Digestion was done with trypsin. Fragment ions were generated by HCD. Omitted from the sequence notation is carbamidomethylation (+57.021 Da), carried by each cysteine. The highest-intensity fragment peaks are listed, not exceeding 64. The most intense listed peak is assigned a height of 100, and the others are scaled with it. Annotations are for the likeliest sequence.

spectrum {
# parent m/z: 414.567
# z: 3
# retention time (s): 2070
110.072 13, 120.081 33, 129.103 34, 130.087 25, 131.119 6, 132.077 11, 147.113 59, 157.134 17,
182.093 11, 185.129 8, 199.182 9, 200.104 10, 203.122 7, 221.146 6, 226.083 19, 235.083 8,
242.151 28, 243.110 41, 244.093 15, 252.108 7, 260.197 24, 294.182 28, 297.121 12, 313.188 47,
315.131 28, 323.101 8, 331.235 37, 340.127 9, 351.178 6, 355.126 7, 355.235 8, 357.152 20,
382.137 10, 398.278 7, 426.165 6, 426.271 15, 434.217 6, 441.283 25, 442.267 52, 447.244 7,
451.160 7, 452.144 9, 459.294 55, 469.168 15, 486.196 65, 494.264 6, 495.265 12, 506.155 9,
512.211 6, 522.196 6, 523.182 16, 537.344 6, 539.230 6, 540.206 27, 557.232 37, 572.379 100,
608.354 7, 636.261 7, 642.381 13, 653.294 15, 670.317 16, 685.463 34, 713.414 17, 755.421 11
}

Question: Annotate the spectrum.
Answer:
129.103: y1-H2O
130.087: y1-NH3
147.113: y1
157.134: AL-CO internal
185.129: AL internal
200.104: QA internal
226.083: b2-NH3
242.151: LQ internal
243.110: b2
244.093: NE internal
260.197: y2
297.121: NEA-H2O internal
313.188: LQA internal
315.131: NEA internal
331.235: y3
340.127: b3-NH3
355.235: LLQ internal
357.152: b3
426.271: ALLQ internal
441.283: y4-H2O
442.267: y4-NH3
459.294: y4
469.168: b4-NH3
486.196: b4
540.206: b5-NH3
557.232: b5
572.379: y5
653.294: b6-NH3
670.317: b6
685.463: y6

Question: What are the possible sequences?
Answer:
  NQNEALLQAIK, 0.99

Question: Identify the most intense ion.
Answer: m/z: 572.379 | Ion: y5 | Description: the last 5 residues (LQAIK), charge 1+